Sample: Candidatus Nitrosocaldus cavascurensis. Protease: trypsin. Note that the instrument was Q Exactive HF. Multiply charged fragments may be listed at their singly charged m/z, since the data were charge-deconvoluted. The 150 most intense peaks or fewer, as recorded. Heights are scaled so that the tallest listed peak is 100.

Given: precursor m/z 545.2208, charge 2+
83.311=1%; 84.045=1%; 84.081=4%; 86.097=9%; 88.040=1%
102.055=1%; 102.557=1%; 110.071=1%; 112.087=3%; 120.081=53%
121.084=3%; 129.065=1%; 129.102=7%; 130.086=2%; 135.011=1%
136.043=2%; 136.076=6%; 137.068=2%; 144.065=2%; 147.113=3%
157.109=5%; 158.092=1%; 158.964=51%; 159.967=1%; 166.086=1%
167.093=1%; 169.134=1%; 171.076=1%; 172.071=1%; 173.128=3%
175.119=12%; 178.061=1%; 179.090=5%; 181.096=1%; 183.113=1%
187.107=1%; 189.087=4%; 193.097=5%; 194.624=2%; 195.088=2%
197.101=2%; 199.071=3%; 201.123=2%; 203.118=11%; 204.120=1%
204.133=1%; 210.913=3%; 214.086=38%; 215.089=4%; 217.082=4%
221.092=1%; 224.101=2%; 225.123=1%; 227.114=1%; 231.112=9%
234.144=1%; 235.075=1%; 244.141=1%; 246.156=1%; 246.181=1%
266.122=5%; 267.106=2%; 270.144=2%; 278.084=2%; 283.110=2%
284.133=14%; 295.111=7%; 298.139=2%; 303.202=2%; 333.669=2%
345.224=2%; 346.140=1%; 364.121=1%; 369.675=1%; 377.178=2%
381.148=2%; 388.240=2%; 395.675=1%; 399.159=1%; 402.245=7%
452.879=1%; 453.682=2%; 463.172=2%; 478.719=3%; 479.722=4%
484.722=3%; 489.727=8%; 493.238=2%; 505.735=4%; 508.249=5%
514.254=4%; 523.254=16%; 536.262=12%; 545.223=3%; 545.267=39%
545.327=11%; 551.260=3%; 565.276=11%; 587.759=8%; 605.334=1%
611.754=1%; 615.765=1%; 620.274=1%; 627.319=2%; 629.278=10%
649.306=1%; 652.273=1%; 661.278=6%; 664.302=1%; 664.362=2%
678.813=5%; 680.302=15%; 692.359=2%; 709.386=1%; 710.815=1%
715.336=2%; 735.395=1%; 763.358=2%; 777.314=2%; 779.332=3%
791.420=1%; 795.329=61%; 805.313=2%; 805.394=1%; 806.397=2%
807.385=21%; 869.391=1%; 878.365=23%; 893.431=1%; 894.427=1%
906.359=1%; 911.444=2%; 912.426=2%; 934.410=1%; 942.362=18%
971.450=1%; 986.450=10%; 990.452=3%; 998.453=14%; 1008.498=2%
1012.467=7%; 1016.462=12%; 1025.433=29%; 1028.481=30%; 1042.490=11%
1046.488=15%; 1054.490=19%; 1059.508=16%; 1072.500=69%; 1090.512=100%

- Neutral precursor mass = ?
  1088.427 Da; that is (m/z − 1.00728) times 2.

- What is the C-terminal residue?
  Arginine (R)

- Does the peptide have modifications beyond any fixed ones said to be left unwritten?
  Yes, the following: oxidation on M2 and dioxidation on M5.

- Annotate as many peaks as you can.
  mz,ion
86.097,immonium L/I
88.040,immonium D
112.087,immonium R-NH3
120.081,immonium F
121.084,immonium F isotope
157.109,y1-H2O
158.092,y1-NH3
175.119,y1
231.112,b2-CH4SO
295.111,b2
345.224,y3
346.140,b3-CH4SO
402.245,y4
463.172,y8-NH3 2+
545.223,prec 2+
565.276,y5
680.302,y6
777.314,y7-H2O
795.329,y7
878.365,y8-CH4SO
942.362,y8

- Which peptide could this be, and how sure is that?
  FM(ox)DDM(diox)GGLR
P(correct): 0.90
Competing matches: nothing close

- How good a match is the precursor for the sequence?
  Compared with the calculated m/z (545.2206), the error amounts to +0.3 ppm.

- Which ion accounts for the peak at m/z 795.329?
  That peak, m/z 795.329, is y7: the last 7 residues (DDMGGLR), charge 1+.

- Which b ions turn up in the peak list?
  b2.

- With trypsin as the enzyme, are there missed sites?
  Missed cleavages: none.